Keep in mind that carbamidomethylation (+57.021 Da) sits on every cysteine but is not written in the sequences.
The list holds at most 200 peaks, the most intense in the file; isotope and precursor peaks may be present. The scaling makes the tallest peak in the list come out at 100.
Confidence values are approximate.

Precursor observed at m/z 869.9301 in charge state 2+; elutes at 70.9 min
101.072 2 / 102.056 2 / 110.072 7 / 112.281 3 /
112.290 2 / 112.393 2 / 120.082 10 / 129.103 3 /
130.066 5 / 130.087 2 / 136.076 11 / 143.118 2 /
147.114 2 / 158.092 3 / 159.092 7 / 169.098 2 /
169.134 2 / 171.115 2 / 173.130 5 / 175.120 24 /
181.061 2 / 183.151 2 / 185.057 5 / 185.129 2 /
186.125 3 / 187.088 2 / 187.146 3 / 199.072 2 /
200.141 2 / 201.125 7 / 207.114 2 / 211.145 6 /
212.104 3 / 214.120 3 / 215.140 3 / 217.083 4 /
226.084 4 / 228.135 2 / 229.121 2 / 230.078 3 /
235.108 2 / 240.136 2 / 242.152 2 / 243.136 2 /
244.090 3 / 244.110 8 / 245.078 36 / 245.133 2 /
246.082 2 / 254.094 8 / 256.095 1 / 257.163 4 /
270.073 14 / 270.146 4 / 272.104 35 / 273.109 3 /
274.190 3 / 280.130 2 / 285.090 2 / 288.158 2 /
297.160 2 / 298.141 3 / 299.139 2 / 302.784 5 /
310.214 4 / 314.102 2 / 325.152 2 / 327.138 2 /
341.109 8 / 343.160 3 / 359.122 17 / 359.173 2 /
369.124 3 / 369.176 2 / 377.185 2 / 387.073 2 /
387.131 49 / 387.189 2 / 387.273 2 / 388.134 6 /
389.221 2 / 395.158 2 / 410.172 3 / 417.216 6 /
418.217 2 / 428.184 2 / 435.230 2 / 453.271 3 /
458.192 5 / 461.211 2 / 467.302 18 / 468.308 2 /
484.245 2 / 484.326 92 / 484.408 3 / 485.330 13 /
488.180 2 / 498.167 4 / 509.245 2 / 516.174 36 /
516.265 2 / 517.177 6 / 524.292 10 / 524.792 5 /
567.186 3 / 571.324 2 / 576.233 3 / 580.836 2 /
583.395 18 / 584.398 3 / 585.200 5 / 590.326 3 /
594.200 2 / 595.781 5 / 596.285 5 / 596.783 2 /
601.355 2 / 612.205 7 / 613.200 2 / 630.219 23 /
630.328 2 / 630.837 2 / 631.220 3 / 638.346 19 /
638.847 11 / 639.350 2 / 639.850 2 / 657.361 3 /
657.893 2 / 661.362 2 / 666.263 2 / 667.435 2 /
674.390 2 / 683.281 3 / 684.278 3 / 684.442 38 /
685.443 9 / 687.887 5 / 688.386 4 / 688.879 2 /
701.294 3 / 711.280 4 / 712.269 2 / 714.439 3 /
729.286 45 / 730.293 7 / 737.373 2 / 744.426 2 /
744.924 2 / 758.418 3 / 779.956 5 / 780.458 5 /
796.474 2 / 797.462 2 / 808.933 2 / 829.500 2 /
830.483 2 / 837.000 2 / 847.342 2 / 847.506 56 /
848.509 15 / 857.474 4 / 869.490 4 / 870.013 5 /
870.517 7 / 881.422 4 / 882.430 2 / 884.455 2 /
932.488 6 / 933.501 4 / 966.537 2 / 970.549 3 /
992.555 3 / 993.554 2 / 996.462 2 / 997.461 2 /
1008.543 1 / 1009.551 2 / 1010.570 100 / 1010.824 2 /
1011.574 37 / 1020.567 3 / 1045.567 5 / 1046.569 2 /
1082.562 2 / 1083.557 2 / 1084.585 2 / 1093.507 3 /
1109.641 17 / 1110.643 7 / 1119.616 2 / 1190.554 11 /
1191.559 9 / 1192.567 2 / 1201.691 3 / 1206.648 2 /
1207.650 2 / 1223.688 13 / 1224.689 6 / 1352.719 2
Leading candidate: (fo)-GWDENVYYTVPLVR
Posterior probability: 90%
Monoisotopic mass: 1737.8362 Da; Error: +5.4 ppm; Backbone bonds with an ion: 12 of 13; Order not shown by the fragments: G1-W2
Marked peaks:
y1 175.120
y2 274.190
y3 387.273
y4 484.326
y5 583.395
y6 684.442
y7 847.506
y8 1010.570
y9 1109.641
y10 1223.688
y11 1352.719
b2 272.104
b3 387.131
b4 516.174
b5 630.219
b6 729.286
y1-NH3 158.092
y2-NH3 257.163
y4-NH3 467.302
y7-H2O 829.500
y7-NH3 830.483
y8-H2O 992.555
y10-NH3 1206.648
b2-H2O 254.094
b3-H2O 369.124
b4-H2O 498.167
b5-H2O 612.205
b6-H2O 711.280
a2 244.110
a4 488.180
a6 701.294
internal TV-CO 173.130
internal PL-CO 183.151
internal NV-CO 186.125
internal TV 201.125
internal PL 211.145
internal NV 214.120
internal DE-CO 217.083
internal DE 245.078
internal YY-CO 299.139
internal VPL 310.214
internal ENV-H2O 325.152
internal YY 327.138
internal DEN-H2O 341.109
internal ENV 343.160
internal DEN 359.122
internal NVY 377.185
internal YYT-H2O 410.172
internal YYT 428.184
internal DENV 458.192
imm(E) 102.056
imm(Y) 136.076
imm(W) 159.092
internal DE iso1 246.082
b2 iso1 273.109
b3 iso1 388.134
y4-NH3 iso1 468.308
y4 iso1 485.330
b4 iso1 517.177
y5 iso1 584.398
b5 iso1 631.220
y6 iso1 685.443
b6 iso1 730.293
y7 iso1 848.509
y8-H2O iso1 993.554
y8 iso1 1011.574
y9 iso1 1110.643
y10-NH3 iso1 1207.650
y10 iso1 1224.689

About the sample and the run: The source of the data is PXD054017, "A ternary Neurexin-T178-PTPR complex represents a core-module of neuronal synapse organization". Organisms in this study: Mus musculus and Rattus norvegicus. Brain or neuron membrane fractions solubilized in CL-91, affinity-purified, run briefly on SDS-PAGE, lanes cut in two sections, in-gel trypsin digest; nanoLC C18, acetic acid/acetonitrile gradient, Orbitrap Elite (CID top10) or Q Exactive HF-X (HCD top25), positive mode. Proteolysis: trypsin. MS2 fragmentation method: HCD.